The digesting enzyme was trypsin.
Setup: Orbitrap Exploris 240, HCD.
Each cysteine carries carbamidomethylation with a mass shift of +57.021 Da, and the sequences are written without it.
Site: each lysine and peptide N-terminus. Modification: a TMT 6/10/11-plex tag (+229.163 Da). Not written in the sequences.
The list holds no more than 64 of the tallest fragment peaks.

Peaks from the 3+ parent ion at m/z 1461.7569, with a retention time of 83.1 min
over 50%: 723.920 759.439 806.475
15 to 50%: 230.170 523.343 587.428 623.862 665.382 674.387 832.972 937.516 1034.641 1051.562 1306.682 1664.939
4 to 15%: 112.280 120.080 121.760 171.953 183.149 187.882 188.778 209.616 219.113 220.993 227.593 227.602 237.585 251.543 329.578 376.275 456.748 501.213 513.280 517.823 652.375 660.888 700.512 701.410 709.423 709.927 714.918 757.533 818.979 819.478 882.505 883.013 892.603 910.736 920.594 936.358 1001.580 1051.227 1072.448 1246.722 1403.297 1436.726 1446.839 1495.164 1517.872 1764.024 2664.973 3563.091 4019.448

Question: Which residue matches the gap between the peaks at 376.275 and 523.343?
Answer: The interval measures 147.068 and matches phenylalanine (F), residue mass 147.068.

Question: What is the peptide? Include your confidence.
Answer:
* KIGYNPDTVAFVPISGWNGDNMLEPSANMPWFK [high]

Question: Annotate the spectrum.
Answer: 376.275 -> y1 +K | 523.343 -> y2 +F | 709.423 -> y3 +W | 806.475 -> y4 +P | 937.516 -> y5 +M | 1051.562 -> y6 +N | 1306.682 -> y9 +PSA | 587.428 -> b1 +K | 700.512 -> b2 +I | 757.533 -> b3 +G | 920.594 -> b4 +Y | 1034.641 -> b5 +N | 517.823 -> b5^2+ | 1246.722 -> b7 +PD | 623.862 -> b7^2+ | 674.387 -> b8^2+ +T | 1446.839 -> b9 +V | 723.920 -> b9^2+ | 1517.872 -> b10 +A | 759.439 -> b10^2+ | 1664.939 -> b11 +F | 832.972 -> b11^2+ | 882.505 -> b12^2+ +V | 665.382 -> b8-18^2+ | 714.918 -> b9-18^2+ | 892.603 -> a4 | 219.113 -> internal AF | 501.213 -> internal PSANM | 120.080 -> imm F | 230.170 -> whole tag | 883.013 -> b12^2+ iso1

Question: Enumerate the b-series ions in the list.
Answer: b1, b2, b3, b4, b5, b7, b8, b9, b10, b11 and b12.

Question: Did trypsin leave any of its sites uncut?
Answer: 1 missed, following K1.

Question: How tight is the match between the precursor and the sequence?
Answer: Error in ppm: +0.3 (calculated m/z 1461.7565).

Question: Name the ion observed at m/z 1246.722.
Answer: m/z 1246.722 is labelled b7, which refers to the first 7 residues (KIGYNPD), charge 1+.